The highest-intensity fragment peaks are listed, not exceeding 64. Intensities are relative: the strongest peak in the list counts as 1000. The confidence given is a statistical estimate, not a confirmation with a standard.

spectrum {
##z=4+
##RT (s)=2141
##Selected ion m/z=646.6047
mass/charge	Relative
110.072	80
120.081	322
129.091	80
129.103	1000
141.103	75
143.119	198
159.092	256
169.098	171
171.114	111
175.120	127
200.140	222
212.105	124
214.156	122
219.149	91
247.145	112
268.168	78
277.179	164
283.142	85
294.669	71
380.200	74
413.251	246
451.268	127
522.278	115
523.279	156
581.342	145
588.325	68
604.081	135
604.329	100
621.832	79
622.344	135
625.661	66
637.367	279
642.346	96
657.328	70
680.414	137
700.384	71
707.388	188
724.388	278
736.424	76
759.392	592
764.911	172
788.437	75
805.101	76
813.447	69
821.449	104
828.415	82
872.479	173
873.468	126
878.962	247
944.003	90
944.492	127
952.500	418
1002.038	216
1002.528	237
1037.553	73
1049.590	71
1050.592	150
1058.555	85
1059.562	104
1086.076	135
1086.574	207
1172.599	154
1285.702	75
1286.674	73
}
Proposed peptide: VAKNPAVFDLDKLNWLNGHYIR
ID confidence: 0.99
Modified residues: none
Calculated mass: 2582.3758 Da
Fragment assignments: 175.120: y1 +R; 451.268: y3 +YI; 588.325: y4 +H; 294.669: y4 2+; 759.392: y6 +NG; 380.200: y6 2+; 872.479: y7 +L; 1058.555: y8 +W; 1172.599: y9 +N; 1285.702: y10 +L; 707.388: y11 2+ +K; 764.911: y12 2+ +D; 821.449: y13 2+ +L; 878.962: y14 2+ +D; 952.500: y15 2+ +F; 1002.038: y16 2+ +V; 1037.553: y17 2+ +A; 1086.076: y18 2+ +P; 724.388: y18 3+; 805.101: y20 3+ +KN; 604.081: y20 4+; 171.114: b2 +VA; 413.251: b4 +KN; 581.342: b6 +PA; 680.414: b7 +V; 141.103: b3-H2O 2+; 247.145: b5-NH3 2+; 143.119: a2; 642.346: prec-NH3 4+; 169.098: int. PA; 200.140: int. AK; 212.105: int. NP; 268.168: int. PAV; 283.142: int. NPA; 110.072: Imm-H; 120.081: Imm-F; 159.092: Imm-W; 604.329: y20 4+ isotope; 1059.562: y8 isotope; 1086.574: y18 2+ isotope

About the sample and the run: The sample was taken from Desulfofundulus sp. TPOSR. Recorded for this sample: strain: TPOSR (DSM 110707); genome: GCF_011393055.1; material: cells; treatment: lactate (20 mM) as electron donor; time: mid-exponential phase. Peptides were produced with trypsin as the protease. Peptides were fragmented with HCD and the spectra were recorded on Orbitrap Exploris 480.